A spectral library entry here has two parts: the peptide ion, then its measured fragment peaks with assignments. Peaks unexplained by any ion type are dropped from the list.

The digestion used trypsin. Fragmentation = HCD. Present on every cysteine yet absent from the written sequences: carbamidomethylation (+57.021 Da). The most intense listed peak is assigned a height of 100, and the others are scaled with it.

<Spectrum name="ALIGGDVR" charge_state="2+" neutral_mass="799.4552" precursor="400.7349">
<moz>143.117 157.133 158.092 171.113 175.119 185.128 230.077 257.161 274.187 329.145 446.235 486.230 503.256 616.340</moz>
<relInt>3 73 3 11 17 32 3 6 100 3 7 3 87 75</relInt>
<annotation>"internal-IG-CO" "a(2)" "y(1)-NH3" "internal-IG" "y(1)" "b(2)" "internal-GGD" "y(2)-NH3" "y(2)" "internal-GGDV" "y(4)" "y(5)-NH3" "y(5)" "y(6)"</annotation>
</Spectrum>
ID confidence: confident, 99%